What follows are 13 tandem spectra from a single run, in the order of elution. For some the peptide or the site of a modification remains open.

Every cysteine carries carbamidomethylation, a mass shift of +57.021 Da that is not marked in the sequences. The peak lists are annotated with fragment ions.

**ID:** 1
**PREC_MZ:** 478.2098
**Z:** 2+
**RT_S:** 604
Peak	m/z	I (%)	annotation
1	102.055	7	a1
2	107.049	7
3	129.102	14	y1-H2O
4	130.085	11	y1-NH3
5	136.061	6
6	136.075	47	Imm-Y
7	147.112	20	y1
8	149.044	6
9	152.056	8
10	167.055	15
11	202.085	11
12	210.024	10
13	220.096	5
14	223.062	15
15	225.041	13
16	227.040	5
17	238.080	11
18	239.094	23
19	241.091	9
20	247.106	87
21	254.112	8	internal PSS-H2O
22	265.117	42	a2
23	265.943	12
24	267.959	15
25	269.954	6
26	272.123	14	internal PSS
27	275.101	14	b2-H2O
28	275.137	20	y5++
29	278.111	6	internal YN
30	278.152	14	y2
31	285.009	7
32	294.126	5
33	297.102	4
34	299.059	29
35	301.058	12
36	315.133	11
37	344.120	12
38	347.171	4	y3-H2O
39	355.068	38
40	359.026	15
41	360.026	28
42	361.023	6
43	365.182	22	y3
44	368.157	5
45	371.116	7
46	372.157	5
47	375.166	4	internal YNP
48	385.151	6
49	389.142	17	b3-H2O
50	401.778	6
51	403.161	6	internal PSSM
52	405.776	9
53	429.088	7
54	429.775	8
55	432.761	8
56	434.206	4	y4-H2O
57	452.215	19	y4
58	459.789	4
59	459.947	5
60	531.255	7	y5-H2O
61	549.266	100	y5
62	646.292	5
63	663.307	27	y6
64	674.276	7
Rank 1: EYNPSSMK (0.99)
Modified residues: none
Theoretical neutral mass: 954.4117 Da

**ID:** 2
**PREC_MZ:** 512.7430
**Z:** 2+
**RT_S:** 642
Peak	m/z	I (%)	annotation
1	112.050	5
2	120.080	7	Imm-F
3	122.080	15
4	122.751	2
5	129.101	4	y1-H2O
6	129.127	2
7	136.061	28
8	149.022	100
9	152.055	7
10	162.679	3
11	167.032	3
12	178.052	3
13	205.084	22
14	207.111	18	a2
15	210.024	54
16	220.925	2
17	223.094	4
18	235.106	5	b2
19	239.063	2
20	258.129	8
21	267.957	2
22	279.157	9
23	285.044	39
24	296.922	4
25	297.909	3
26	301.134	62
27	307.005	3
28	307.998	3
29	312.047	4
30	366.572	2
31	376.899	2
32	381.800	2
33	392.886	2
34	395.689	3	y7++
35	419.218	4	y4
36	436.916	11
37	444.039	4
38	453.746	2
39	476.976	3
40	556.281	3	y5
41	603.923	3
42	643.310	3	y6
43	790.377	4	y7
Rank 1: SFFSHGSQK (0.90)
Modified residues: none
Theoretical neutral mass: 1023.4774 Da

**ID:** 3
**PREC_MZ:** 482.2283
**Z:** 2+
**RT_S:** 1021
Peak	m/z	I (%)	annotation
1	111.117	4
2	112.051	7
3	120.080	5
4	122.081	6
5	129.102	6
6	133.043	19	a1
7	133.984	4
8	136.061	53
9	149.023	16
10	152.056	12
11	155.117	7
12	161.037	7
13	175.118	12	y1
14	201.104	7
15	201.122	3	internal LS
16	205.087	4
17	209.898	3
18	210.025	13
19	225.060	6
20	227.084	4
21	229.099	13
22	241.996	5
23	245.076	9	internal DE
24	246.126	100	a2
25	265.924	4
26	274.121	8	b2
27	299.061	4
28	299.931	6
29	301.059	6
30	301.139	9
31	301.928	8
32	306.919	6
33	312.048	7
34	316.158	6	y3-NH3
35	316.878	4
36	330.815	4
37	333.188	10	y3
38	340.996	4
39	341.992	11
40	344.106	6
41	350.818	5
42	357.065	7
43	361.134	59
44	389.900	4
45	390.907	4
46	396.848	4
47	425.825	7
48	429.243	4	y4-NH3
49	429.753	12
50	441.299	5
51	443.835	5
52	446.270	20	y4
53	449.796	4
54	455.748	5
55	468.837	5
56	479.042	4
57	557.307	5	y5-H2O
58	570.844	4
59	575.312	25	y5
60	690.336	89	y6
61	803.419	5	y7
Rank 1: CIDELSAR (0.99)
Modified residues: only the fixed ones
Theoretical neutral mass: 962.4491 Da

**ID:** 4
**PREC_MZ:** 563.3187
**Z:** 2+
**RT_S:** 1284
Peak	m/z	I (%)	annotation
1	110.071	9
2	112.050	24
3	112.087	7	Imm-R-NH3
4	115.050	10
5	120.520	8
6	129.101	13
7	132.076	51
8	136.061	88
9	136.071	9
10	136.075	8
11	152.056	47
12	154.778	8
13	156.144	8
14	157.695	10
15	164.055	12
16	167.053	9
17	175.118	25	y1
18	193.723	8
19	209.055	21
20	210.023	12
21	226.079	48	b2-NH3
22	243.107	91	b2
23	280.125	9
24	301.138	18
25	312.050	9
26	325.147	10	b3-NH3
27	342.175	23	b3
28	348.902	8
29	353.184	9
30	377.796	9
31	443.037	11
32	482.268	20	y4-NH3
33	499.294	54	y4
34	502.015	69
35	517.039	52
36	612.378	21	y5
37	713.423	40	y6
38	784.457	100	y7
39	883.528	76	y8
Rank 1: NQVATLPVQR (0.99)
Modified residues: none
Theoretical neutral mass: 1124.6302 Da

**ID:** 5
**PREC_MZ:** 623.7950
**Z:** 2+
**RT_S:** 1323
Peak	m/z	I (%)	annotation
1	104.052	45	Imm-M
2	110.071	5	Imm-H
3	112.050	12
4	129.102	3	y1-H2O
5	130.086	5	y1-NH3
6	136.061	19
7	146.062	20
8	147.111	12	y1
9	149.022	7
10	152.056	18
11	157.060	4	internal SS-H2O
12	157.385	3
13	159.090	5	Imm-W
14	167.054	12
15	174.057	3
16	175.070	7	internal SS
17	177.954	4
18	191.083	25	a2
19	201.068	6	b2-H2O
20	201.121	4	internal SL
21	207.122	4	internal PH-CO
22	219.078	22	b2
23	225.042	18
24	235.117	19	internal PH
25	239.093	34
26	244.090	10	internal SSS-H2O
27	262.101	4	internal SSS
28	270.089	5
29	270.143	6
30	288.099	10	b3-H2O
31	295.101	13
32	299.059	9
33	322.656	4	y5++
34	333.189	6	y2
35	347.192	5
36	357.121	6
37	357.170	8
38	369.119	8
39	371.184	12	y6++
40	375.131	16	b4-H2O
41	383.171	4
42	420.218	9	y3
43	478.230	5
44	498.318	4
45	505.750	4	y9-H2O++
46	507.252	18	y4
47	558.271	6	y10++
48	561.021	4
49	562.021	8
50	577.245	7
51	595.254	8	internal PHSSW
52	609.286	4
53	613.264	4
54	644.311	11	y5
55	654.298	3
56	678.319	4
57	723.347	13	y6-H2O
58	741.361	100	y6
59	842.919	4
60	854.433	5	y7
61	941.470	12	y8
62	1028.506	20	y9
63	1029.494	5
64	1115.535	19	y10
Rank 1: MSSSLPHSSWK (0.99)
Modified residues: none
Theoretical neutral mass: 1245.5812 Da

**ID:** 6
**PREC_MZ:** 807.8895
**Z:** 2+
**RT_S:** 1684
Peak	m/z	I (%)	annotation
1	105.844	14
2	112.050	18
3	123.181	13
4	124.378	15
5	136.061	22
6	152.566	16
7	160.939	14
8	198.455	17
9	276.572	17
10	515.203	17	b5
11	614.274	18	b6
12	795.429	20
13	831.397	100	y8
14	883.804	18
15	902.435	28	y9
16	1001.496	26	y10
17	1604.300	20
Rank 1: AAEENVVAPPSVCSGK (0.90)
Modified residues: only the fixed ones
Theoretical neutral mass: 1613.7719 Da

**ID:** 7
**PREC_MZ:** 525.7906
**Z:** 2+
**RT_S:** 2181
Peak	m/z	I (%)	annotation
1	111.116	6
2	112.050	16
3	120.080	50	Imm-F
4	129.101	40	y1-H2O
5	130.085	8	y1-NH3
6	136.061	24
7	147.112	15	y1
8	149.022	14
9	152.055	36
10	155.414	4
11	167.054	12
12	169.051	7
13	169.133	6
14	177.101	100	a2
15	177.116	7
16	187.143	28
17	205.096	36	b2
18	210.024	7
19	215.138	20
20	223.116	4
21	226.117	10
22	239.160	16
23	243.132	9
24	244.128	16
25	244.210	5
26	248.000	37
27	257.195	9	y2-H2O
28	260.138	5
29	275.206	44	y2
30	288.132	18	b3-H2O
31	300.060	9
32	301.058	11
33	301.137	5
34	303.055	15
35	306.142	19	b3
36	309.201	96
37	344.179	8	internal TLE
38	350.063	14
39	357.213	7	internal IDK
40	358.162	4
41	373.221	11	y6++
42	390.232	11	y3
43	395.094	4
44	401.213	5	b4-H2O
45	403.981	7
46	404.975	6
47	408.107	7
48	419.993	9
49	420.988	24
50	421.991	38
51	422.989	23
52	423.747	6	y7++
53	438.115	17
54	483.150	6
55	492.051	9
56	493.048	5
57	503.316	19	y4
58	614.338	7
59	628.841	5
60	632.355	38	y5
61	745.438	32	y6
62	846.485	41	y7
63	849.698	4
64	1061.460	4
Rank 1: GFTLEIDKK (0.99)
Modified residues: none
Theoretical neutral mass: 1049.5757 Da

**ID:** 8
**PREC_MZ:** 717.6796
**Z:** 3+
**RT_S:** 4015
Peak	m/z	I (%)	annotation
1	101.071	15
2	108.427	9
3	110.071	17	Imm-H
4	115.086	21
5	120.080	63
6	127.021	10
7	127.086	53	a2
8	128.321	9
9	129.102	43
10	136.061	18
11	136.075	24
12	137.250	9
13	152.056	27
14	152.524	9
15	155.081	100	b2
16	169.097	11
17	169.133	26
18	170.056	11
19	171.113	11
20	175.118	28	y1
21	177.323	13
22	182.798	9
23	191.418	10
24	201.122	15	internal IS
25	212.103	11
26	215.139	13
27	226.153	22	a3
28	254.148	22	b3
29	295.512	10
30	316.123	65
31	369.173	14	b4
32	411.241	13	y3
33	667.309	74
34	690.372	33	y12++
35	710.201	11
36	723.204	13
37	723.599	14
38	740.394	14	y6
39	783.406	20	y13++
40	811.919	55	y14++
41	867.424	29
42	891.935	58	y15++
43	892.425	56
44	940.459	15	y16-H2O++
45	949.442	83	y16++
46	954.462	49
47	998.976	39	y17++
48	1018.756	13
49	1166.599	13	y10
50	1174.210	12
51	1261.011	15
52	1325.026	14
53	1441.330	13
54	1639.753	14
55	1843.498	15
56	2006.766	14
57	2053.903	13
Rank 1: GPVDCGWGRPISESLEHVR (0.99)
Modified residues: only the fixed ones
Theoretical neutral mass: 2150.0327 Da

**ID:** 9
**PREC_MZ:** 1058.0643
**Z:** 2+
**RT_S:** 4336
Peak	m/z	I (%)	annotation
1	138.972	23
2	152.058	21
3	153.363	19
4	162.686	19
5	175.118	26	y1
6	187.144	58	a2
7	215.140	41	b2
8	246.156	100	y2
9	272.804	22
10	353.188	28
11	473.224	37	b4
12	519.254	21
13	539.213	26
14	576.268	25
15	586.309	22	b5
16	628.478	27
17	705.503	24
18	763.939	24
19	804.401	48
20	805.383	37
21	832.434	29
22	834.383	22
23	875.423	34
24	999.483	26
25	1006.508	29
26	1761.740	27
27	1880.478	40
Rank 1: TIEELQQKILCAKAENAR (0.90)
Modified residues: only the fixed ones
Theoretical neutral mass: 2114.1154 Da

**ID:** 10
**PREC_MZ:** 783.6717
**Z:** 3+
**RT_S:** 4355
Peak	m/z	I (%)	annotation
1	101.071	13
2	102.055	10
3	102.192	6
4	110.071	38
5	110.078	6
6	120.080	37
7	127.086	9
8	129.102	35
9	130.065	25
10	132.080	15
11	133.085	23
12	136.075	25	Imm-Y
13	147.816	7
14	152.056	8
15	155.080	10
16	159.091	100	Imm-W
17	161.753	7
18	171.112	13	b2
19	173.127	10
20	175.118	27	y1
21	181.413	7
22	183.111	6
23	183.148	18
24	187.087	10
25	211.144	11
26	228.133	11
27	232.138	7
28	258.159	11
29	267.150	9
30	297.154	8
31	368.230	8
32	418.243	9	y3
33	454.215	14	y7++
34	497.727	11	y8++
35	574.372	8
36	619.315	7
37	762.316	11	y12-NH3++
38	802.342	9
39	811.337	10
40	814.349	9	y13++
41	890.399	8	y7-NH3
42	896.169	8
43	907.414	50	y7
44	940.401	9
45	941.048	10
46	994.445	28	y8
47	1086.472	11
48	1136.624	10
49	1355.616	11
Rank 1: IGSMWM(+15.99)SWCSLSPNYDKDR (0.45); IGSM(+15.99)WMSWCSLSPNYDKDR (0.40)

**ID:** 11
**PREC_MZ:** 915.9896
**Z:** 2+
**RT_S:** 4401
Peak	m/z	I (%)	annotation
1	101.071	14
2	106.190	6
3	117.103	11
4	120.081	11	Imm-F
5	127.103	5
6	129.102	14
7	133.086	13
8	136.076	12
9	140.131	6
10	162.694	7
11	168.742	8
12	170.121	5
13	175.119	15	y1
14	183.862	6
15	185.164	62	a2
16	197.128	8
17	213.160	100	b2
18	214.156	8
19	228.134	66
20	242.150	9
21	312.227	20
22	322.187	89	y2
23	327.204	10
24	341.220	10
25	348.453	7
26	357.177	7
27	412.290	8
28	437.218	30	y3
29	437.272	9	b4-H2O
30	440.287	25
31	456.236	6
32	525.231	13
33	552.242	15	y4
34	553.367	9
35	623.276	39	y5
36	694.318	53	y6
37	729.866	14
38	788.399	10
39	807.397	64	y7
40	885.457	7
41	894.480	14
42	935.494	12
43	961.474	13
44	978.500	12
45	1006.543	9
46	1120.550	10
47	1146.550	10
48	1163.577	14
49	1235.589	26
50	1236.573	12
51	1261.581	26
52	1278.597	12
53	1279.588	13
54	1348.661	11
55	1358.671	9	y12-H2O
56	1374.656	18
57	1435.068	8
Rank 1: VILEIDNARLAADDFR (0.95)
Modified residues: none
Theoretical neutral mass: 1829.9636 Da

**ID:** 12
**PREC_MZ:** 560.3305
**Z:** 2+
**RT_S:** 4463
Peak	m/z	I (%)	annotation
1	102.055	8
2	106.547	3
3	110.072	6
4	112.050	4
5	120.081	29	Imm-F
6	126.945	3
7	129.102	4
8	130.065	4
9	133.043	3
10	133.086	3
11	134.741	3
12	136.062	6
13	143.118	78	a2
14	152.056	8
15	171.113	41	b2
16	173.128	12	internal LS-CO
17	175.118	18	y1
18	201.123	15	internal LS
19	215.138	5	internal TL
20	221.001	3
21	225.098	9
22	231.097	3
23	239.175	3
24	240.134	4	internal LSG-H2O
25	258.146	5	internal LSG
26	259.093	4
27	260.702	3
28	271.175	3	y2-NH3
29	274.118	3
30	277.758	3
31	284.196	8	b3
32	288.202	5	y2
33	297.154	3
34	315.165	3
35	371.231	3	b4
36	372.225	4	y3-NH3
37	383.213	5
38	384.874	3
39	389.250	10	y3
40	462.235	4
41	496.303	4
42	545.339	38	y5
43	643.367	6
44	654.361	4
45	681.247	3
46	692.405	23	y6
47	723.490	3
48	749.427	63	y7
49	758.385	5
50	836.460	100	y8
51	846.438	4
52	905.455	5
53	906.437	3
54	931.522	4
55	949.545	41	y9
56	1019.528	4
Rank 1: GILSGFGVTLR (0.99)
Modified residues: none
Theoretical neutral mass: 1118.6448 Da

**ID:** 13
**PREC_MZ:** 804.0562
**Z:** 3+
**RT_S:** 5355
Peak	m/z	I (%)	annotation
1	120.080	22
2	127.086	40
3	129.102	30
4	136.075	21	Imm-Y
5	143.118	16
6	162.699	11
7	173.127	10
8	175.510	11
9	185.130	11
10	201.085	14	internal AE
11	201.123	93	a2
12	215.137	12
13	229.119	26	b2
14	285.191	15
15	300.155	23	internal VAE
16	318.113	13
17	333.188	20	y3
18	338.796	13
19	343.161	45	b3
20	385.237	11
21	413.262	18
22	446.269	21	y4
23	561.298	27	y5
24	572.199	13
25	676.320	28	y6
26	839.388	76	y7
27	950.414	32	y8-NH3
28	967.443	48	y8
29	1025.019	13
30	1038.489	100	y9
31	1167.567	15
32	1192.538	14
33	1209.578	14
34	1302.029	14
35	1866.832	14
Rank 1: DLNM(+15.99)DNIVAEIKAQYDDIASR (0.90)
Modified residues: oxidation on M4
Theoretical neutral mass: 2409.1482 Da

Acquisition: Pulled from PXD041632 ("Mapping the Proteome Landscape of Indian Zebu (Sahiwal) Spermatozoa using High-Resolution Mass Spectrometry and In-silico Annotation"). The origin of the sample is Bos taurus. Global proteome profiling of spermatozoa from the Indian zebu cattle breed Sahiwal, aiming at a comprehensive catalogue of sperm proteins with sub-organellar and Gene Ontology annotation. Peptides were fractionated by high pH reversed-phase chromatography and analysed in duplicate; there are no comparison groups. Experimental condition: strain: Sahiwal; material: spermatozoa. The sample was digested using trypsin. Data were collected on maXis.